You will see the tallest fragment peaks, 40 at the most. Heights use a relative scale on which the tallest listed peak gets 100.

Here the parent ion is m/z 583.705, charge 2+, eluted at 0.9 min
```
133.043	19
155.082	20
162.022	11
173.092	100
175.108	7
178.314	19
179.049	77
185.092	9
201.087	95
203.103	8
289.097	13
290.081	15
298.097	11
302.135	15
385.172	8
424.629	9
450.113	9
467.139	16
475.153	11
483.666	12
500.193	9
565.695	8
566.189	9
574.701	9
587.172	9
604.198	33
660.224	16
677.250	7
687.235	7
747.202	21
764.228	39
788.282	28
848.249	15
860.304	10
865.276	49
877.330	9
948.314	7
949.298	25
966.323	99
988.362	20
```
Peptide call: AETTC[Carbamidomethyl]HC[Carbamidomethyl]QC[Carbamidomethyl]
Estimated confidence: 0.99
Modified residues: carbamidomethylation on C5, carbamidomethylation on C7 and carbamidomethylation on C9 | Calculated monoisotopic mass: 1165.3951 Da | Matched intensity: 85% | Cleavages seen: 7 of 8 | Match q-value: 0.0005 | Protein: Resistin (RETN, Q9HD89) | Specificity: one end was not made by the enzyme | Residues whose order the peaks leave open: A1-E2
Peaks accounted for: 133.043: immonium C(cam) | 173.092: a2 | 175.108: int. TT-CO | 179.049: y1 | 185.092: int. TT-H2O | 201.087: b2 | 203.103: int. TT | 289.097: y2-H2O | 290.081: y2-NH3 | 298.097: int. C[Carbamidomethyl]H | 302.135: b3 | 385.172: b4-H2O | 424.629: y6-NH3 2+ | 450.113: y3-NH3 | 467.139: y3 | 475.153: y7-NH3 2+ | 483.666: y7 2+ | 500.193: int. TTC[Carbamidomethyl]H | 574.701: parent-H2O 2+ | 587.172: y4-NH3 | 604.198: y4 | 747.202: y5-NH3 | 764.228: y5 | 848.249: y6-NH3 | 860.304: b7 | 865.276: y6 | 948.314: y7-H2O | 949.298: y7-NH3 | 966.323: y7 | 988.362: b8

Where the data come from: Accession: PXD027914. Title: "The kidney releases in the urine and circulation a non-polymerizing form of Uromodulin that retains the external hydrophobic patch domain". In terms of species, the sample is from Homo sapiens. Sample details: method: Orbitrap Fusion Lumos, trypsin digest, EThcD. Digested with trypsin. How were the ions fragmented? By HCD.